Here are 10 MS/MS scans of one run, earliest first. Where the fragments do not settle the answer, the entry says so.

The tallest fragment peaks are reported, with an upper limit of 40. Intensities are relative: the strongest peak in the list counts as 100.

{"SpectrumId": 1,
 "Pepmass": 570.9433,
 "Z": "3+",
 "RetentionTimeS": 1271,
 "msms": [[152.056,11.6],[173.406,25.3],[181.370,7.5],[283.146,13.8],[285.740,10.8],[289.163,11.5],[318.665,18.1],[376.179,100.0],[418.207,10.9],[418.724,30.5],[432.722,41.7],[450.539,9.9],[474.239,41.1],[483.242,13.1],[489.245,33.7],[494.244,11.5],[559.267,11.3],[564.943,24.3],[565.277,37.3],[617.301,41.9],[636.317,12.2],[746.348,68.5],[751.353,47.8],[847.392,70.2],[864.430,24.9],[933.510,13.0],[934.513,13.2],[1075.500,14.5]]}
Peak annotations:
283.15 b5^2
289.16 y2
318.67 b6^2
376.18 b7^2
418.21 y3
432.72 b8^2
474.24 b9-18^2
483.24 b9^2
489.25 y4
494.24 b4
564.94 prec-18^3
565.28 b5
617.30 y5
636.32 b6
746.35 y6
751.35 b7
847.39 y7
864.43 b8
1075.50 y9
Likeliest peptide: AREHAAN[+0.9840]LTQ[+0.9840]QAENR (high)
Calculated monoisotopic mass: 1709.8081 Da; Organism: Ferrimicrobium acidiphilum; Neutral mass: 1709.808 Da

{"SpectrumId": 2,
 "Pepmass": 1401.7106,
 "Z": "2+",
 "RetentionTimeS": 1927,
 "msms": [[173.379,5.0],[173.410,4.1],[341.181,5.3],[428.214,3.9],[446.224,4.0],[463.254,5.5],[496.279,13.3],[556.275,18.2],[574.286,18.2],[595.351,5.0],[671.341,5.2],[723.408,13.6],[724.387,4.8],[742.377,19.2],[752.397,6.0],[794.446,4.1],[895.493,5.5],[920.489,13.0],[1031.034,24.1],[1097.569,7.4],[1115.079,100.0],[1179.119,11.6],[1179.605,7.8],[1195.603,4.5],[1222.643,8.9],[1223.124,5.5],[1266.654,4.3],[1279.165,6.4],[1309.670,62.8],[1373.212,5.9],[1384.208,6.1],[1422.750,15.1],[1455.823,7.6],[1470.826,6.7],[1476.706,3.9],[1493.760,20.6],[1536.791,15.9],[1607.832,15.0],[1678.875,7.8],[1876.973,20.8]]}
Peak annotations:
341.18 b3-18
428.21 b4-18
446.22 b4
496.28 y4
556.28 b5-18
574.29 b5
595.35 y5
671.34 b6
723.41 y7
742.38 b7
794.45 y8
895.49 y9
1031.03 y21^2
1115.08 y23^2
1179.12 y24^2
1195.60 b12
1279.17 y26^2
1309.67 y13
1422.75 y14
1493.76 b15
1536.79 y15
1607.83 y16
1678.88 y17
1876.97 y19
Likeliest peptide: [+57.0215]-TSLSQPAPSPTAANLPDTTTAGAVSVYK (moderate)
Neutral mass: 2801.407 Da

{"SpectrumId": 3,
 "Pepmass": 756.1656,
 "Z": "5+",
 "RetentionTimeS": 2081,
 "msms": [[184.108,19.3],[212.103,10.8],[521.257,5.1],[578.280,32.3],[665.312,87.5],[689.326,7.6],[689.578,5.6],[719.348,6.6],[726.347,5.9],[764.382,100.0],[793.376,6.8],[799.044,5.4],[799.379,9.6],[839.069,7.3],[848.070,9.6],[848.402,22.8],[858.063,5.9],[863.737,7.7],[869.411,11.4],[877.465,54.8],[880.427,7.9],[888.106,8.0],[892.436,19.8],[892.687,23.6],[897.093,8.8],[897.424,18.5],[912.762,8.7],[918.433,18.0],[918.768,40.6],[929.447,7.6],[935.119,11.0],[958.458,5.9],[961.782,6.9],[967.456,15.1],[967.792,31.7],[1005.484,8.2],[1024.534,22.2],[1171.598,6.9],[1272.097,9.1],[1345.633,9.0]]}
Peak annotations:
184.11 a2
212.10 b2
521.26 y5
578.28 y6
665.31 y7
764.38 y8
848.40 b17-17^2
869.41 b26^3
877.47 y9
918.43 b27^3
918.77 b27^3 isotope
967.46 b28^3
967.79 b28^3 isotope
1024.53 y10
1171.60 y11
Likeliest peptide: NPPAGSYHLGTIAM[+15.9949]ANTGKPHSN[+0.9840]GSQFFIVSGTSGEK (very low); NPPAGSYHLGTIAM[+15.9949]ANTGKPHSNGSQ[+0.9840]FFIVSGTSGEK (very low); NPPAGSYHLGTIAM[+15.9949]AN[+0.9840]TGKPHSNGSQFFIVSGTSGEK (very low)
Too few site-determining ions to place the modification firmly.
Neutral mass: 3775.792 Da

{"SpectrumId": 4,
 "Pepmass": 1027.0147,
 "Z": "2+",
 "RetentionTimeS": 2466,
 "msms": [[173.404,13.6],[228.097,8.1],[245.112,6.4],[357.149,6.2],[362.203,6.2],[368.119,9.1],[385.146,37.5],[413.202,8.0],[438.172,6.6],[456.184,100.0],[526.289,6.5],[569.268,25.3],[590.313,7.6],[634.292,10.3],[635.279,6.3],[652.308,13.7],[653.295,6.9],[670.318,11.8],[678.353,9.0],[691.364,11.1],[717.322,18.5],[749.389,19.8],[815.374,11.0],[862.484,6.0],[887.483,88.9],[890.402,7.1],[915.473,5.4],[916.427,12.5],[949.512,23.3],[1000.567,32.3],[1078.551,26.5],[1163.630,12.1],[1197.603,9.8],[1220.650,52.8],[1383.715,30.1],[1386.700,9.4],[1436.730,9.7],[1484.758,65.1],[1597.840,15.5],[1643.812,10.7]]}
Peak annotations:
357.15 a4
362.20 y3
368.12 b4-17
385.15 b4
413.20 internal PVTD
438.17 b5-18
456.18 b5
526.29 internal PVTDL
569.27 b6
590.31 y5
652.31 b7-18
653.30 b7-17
670.32 b7
691.36 y6
815.37 b8-18
887.48 y8
890.40 b9
1000.57 y9
1163.63 y10
1220.65 y11
1383.72 y12
1484.76 y13
1597.84 y14
Likeliest peptide: [+27.9949]-AGNNAITYGYLPVTDLSQK (moderate)
Neutral mass: 2052.015 Da

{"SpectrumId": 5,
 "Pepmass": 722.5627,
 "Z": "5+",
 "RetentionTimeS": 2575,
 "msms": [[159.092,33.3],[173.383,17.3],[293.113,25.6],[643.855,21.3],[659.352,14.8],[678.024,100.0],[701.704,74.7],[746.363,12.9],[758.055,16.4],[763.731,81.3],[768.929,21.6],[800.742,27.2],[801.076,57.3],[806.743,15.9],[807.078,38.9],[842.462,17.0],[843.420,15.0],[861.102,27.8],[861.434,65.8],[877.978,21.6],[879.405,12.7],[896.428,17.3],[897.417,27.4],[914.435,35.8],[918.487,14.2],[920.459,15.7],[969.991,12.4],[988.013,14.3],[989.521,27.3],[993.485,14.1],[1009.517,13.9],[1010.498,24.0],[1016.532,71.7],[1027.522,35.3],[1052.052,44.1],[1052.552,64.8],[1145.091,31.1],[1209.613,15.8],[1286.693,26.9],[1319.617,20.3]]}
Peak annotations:
159.09 Imm-W
293.11 internal YE
643.86 y13^2
678.02 y20^3
701.70 y21^3
763.73 y22^3
768.93 y15^2
806.74 y23^3
807.08 y23^3 isotope
842.46 y16^2
861.10 y24^3
861.43 y24^3 isotope
877.98 y17^2
896.43 b11-18
897.42 b11-17
914.44 b11
918.49 y9
988.01 y19^2
989.52 y10
1009.52 b12-18
1010.50 b12-17
1016.53 y20^2
1027.52 b12
1052.05 y21^2
1052.55 y21^2 isotope
1145.09 y22^2
1209.61 y23^2
1286.69 y13
1319.62 b14
Likeliest peptide: ANGSIANASGALYEWAGGYAFHLPTVADAGKIEASK with an M+1 precursor (high)
Calculated monoisotopic mass: 3606.7743 Da; Organism: Ferrimicrobium acidiphilum; Neutral mass: 3607.777 Da (M+1 peak)

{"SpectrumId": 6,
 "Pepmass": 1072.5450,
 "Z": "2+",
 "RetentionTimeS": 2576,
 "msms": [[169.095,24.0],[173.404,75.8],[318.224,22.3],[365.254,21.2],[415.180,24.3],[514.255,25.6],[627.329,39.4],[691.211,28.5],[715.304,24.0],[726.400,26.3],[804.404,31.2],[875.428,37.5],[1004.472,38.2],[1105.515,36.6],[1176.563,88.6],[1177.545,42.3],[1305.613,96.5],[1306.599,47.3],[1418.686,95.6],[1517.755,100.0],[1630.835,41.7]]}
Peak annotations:
415.18 b4
514.26 b5
627.33 b6
726.40 b7
804.40 y8
875.43 y9
1004.47 y10
1105.52 y11
1176.56 y12
1305.61 y13
1418.69 y14
1517.76 y15
1630.84 y16
Likeliest peptide: Q[+0.9840]GLDVIVIEATEATAQAGSNR (high)
Calculated monoisotopic mass: 2143.0757 Da; Organism: Ferrimicrobium acidiphilum; Neutral mass: 2143.075 Da

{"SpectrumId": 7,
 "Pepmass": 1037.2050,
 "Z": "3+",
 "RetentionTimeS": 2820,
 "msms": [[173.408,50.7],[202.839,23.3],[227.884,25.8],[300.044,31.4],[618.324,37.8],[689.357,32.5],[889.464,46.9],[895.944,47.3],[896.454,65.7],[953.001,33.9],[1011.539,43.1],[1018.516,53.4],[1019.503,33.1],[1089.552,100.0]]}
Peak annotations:
618.32 y5
689.36 y6
895.94 b16-18^2
1018.52 y9
1089.55 y10
Likeliest peptide: VQ[+0.9840]LNVEEVRNPELDATLVAQ[+0.9840]SIADQISR (very low); VQLN[+0.9840]VEEVRNPELDATLVAQ[+0.9840]SIADQISR (very low); VQLNVEEVRN[+0.9840]PELDATLVAQ[+0.9840]SIADQISR (very low)
Too few site-determining ions to place the modification firmly.
Neutral mass: 3108.593 Da

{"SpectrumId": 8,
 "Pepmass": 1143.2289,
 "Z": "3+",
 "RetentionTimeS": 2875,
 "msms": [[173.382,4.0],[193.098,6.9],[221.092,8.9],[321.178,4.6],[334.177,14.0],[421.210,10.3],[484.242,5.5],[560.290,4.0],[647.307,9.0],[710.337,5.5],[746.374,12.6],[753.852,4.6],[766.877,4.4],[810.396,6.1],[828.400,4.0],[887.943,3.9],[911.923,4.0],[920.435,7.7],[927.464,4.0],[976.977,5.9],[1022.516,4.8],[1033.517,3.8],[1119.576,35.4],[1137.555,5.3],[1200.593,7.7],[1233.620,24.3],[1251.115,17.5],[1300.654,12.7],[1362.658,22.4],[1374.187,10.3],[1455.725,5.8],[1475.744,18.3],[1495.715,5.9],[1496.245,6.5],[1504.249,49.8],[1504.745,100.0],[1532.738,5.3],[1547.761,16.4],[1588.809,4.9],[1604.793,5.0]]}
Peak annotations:
193.10 a2
221.09 b2
321.18 y3
334.18 b3
421.21 b4
484.24 y4
560.29 y9^2
647.31 y5
746.37 y6
828.40 b7
911.92 b16-17^2
920.44 b16^2
927.46 b8
976.98 b17^2
1022.52 y8
1033.52 b18^2
1119.58 y9
1137.56 prec-17^3
1200.59 y20^2
1233.62 y10
1251.12 y21^2
1300.65 y22^2
1362.66 y11
1374.19 y23^2
1455.73 y24^2
1475.74 y12
1504.25 y25^2
1504.75 y25^2 isotope
1547.76 y26^2
Likeliest peptide: GYLSPYFVTNPDRQ[+0.9840]EAILENPYIVYYSSK (low); GYLSPYFVTN[+0.9840]PDRQEAILENPYIVYYSSK (very low)
Too few site-determining ions to place the modification firmly.
Organism: Ferrimicrobium acidiphilum; Neutral mass: 3426.665 Da

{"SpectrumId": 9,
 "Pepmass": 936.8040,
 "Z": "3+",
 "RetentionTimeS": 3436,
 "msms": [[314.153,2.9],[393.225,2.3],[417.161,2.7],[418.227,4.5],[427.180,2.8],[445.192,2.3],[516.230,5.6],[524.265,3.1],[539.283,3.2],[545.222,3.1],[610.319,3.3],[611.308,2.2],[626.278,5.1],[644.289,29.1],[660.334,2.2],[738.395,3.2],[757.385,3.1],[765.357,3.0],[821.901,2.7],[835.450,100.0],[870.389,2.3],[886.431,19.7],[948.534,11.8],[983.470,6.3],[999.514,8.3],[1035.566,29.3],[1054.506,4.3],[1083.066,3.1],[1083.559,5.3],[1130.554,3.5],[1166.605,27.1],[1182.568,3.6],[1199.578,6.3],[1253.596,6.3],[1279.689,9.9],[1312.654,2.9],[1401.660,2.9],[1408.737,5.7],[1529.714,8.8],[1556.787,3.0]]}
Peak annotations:
393.23 y3
417.16 internal DTEA
418.23 y7^2
427.18 b4-18
445.19 b4
516.23 b5
524.27 y4
539.28 internal PELAQ
610.32 internal PELAQA
626.28 b6-18
644.29 b6
738.40 y6
835.45 y7
870.39 b8
948.53 y8
983.47 b9
1035.57 y9
1054.51 b10
1083.07 y19^2
1083.56 y19^2 isotope
1166.61 y10
1182.57 b11
1253.60 b12
1279.69 y11
1408.74 y12
1529.71 b14
Likeliest peptide: VDTEAQPELAQAFQ[+0.9840]IMSIPTLMAFR (very high)
Calculated monoisotopic mass: 2807.3874 Da; Organism: Ferrimicrobium acidiphilum; Neutral mass: 2807.390 Da

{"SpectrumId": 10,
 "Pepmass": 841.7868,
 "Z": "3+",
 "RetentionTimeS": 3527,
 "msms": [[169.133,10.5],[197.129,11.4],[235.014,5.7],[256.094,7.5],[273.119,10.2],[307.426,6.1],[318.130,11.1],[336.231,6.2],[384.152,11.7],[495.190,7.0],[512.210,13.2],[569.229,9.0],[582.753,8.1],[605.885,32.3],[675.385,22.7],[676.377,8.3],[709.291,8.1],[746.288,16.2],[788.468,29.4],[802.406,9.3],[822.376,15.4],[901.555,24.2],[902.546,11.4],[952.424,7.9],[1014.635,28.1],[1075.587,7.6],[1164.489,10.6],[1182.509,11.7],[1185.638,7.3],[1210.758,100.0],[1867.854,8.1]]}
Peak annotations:
169.13 internal PV-28
197.13 internal PV
256.09 b3
384.15 b4
495.19 b5-17
512.21 b5
569.23 b6
605.89 y11^2
675.39 y6
709.29 b8-18
788.47 y7
822.38 b9-18
901.56 y8
1014.64 y9
1182.51 b13-18
1210.76 y11
Likeliest peptide: TN[-17.0265]GQQGGTLSDTGLPVIILWTLGAK (very low); TNGQ[-17.0265]QGGTLSDTGLPVIILWTLGAK (very low)
Too few site-determining ions to place the modification firmly.
Neutral mass: 2522.339 Da

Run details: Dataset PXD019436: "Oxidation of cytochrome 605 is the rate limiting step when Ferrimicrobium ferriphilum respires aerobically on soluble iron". Sample organism: Ferrimicrobium acidiphilum DSM 19497. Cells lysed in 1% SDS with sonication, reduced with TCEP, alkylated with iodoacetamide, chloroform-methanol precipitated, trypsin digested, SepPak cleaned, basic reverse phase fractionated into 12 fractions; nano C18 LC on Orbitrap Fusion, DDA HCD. The sample: strain: DSM 19497; material: cells. The digestion used trypsin. Data were collected with HCD fragmentation on Orbitrap Fusion.